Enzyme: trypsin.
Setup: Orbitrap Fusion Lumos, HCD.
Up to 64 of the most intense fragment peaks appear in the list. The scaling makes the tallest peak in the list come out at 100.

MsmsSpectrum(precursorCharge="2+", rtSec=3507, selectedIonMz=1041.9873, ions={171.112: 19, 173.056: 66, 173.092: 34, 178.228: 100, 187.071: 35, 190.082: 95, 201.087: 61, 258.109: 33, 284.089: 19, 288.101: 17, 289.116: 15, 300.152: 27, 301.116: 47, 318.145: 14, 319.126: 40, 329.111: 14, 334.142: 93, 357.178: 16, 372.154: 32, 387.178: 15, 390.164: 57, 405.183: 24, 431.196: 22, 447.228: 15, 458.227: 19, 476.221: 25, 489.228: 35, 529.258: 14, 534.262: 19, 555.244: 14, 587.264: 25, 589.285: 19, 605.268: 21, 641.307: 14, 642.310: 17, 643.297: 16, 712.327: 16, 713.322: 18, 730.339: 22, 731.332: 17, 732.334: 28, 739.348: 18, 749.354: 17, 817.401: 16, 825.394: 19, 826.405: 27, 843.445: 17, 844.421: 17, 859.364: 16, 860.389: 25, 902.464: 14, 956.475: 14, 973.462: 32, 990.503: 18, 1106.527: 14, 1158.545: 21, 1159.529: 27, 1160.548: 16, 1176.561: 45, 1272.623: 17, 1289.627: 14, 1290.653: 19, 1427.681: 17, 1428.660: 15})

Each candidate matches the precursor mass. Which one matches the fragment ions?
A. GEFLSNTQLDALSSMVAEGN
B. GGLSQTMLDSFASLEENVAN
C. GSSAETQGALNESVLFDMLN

A, which is GEFLSNTQLDALSSMVAEGN. Matched b and y ions: 12 for A, 0 for B and 0 for C.

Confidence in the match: firm
Annotation: 190.082 y2, 319.126 y3, 390.164 y4, 489.228 y5, 187.071 b2, 334.142 b3, 447.228 b4, 534.262 b5, 749.354 b7, 990.503 b9, 1176.561 b11, 1289.627 b12, 173.056 y2-NH3, 301.116 y3-H2O, 372.154 y4-H2O, 731.332 b7-H2O, 732.334 b7-NH3, 860.389 b8-NH3, 973.462 b9-NH3, 1158.545 b11-H2O, 1159.529 b11-NH3, 1272.623 b12-NH3, 171.112 internal VA, 173.092 internal AE-CO, 201.087 internal AE, 258.109 internal AEG, 357.178 internal QLD, 405.183 internal SSMV, 431.196 internal MVAE, 458.227 internal TQLD